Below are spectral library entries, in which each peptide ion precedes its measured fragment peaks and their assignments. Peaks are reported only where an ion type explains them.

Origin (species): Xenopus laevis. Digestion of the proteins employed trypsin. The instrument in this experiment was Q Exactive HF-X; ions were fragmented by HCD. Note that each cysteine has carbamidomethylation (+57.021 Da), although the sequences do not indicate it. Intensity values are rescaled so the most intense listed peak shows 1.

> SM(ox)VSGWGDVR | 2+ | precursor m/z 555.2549
- 171.076[0.20] <b2-CH4SO+>
- 175.119[0.24] <y1+>
- 235.074[0.98] <b2+>
- 244.129[0.25] <internal VSG>
- 274.187[0.98] <y2+>
- 334.142[0.15] <b3+>
- 689.335[0.42] <y6+>
- 776.366[1.00] <y7+>
- 875.435[0.85] <y8+>
Conf.: 99%